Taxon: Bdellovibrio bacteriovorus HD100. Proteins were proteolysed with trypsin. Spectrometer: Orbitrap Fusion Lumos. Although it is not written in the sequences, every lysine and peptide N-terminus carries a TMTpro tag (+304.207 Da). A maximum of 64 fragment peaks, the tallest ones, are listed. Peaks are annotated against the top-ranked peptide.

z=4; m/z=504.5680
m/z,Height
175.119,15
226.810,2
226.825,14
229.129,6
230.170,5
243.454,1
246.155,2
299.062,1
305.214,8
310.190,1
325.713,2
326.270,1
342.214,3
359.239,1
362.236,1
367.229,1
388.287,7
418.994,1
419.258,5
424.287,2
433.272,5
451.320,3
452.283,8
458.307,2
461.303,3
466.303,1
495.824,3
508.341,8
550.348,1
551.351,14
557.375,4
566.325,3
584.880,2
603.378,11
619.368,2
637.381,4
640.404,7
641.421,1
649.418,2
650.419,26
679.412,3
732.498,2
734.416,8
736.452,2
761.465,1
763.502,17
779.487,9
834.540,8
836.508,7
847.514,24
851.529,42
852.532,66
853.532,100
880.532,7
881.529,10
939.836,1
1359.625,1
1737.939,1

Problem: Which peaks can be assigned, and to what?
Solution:
451.32  y1
508.34  y2
637.38  y3
736.45  y4
584.88  y5 2+
641.42  y6 2+
362.24  b1
433.27  b2
603.38  b4
734.42  b5
640.40  b7 2+
619.37  y3-H2O
310.19  y3-H2O 2+
305.21  whole tag

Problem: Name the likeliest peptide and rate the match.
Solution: GAIGMLKVEGK
Assignment confidence: firm
Could also be: none